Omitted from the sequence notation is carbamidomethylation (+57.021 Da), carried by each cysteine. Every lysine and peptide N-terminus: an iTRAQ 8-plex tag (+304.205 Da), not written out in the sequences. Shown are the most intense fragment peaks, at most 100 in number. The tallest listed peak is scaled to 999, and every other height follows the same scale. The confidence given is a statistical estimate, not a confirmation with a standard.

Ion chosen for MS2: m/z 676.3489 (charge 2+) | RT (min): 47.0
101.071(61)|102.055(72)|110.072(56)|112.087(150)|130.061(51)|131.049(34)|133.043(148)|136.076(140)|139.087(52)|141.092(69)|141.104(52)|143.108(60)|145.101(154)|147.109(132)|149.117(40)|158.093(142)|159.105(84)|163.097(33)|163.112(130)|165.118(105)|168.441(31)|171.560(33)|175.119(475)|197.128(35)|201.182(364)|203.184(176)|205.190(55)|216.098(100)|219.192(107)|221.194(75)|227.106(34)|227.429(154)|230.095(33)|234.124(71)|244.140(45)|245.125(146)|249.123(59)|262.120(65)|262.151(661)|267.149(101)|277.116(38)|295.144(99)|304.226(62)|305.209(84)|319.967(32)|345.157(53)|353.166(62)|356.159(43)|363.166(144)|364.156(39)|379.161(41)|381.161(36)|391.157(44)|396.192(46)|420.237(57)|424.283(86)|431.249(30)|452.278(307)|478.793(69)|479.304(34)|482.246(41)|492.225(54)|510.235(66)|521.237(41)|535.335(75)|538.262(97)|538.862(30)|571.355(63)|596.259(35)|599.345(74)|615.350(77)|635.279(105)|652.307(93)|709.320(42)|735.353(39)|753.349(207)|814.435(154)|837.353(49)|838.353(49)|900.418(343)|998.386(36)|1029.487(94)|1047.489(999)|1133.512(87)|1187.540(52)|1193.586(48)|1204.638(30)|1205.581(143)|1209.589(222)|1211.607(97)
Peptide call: FFTNFESR (prob. 99%)
Error: -3.1 ppm
Bond coverage: 6 of 7
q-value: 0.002
Marked peaks: Imm-E at 102.055, Imm-R-NH3 at 112.087, y1-NH3 at 158.093, y1 at 175.119, y2-H2O at 244.140, y2-NH3 at 245.125, y2 at 262.151, int(FTN-H2O) at 345.157, int(FTN) at 363.166, int(NFE) at 391.157, a1 at 424.283, b1 at 452.278, int(FTNF) at 510.235, y4-NH3 at 521.237, y4 at 538.262, a2 at 571.355, b2 at 599.345, y5-NH3 at 635.279, y5 at 652.307, y6-H2O at 735.353, y6 at 753.349, b4 at 814.435, y7 at 900.418

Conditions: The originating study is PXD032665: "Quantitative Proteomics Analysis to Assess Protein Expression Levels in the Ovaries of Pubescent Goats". The analysed material came from Capra hircus. Recorded for this sample: strain: Anhui white goat; material: ovary; itraq mix: prepubertal and pubertal ovaries. Protein cleavage by trypsin. MS/MS acquired on Q Exactive HF.